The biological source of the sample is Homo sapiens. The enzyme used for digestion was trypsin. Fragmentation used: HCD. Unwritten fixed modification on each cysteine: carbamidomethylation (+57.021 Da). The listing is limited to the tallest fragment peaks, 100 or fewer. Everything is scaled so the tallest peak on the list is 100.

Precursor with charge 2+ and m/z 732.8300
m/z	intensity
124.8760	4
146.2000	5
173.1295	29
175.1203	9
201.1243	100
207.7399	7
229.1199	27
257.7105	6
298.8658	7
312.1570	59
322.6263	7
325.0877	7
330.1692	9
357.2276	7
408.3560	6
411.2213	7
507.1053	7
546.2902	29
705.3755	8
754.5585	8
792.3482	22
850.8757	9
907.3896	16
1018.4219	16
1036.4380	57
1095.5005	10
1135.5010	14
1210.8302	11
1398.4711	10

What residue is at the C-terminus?
R = arginine.

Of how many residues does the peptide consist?
Residues: 12.

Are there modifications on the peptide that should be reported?
Yes, this peptide carries deamidation on N8.

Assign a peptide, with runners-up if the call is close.
DITVEDMN(deam)ELER
Confidence in the match: secure, 99%

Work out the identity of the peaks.
ion	m/z
y1	175.1203
y4	546.2902
y7	907.3896
y8	1036.4380
y9	1135.5010
b2	229.1199
b3	330.1692
y8-H2O	1018.4219
b3-H2O	312.1570
b4-H2O	411.2213
a2	201.1243